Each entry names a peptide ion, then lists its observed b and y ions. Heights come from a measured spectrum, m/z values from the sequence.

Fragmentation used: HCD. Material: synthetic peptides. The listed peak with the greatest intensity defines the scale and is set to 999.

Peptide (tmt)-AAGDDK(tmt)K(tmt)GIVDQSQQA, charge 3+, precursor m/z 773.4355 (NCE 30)
218.114	279	y2
301.207	116	b1
508.792	93	b6^2
544.293	395	b4
561.263	139	y5
659.320	465	b5
687.421	186	b7^2
822.008	441	b10^2
830.493	604	y11^2
879.522	999	b11^2
888.007	325	y12^2
943.551	256	b12^2
974.031	116	y14^2
987.067	302	b13^2
1051.096	441	b14^2

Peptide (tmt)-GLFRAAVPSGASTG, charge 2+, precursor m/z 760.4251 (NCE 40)
177.087	906	y2
264.119	200	y3
287.192	373	b1
392.178	27	y5
400.276	493	b2
472.798	480	b7^2
479.210	27	y6
521.324	213	b8^2
547.344	293	b3
564.840	346	b9^2
576.262	426	y7
593.351	999	b10^2
628.869	480	b11^2
672.385	280	b12^2
675.331	40	y8
703.445	146	b4
722.909	27	b13^2
774.482	93	b5
845.519	280	b6
944.588	266	b7
973.506	27	y11
1120.575	40	y12
1128.673	40	b9
1185.694	146	b10
1233.659	27	y13
1256.731	40	b11
1343.763	27	b12

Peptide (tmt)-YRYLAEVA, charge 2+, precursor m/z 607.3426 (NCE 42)
189.123	290	y2
393.234	130	b1
413.245	260	b4^2
448.763	340	b5^2
513.284	999	b6^2
549.335	200	b2
562.819	70	b7^2
712.398	50	b3
821.452	20	y7
825.482	70	b4
896.519	100	b5
1025.562	160	b6

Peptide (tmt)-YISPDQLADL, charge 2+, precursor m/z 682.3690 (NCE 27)
132.102	60	y1
247.129	190	y2
318.166	90	y3
506.318	160	b2
559.309	180	y5
593.350	569	b3
805.429	220	b5
933.488	999	b6
1046.572	230	b7
1117.609	130	b8
1232.636	90	b9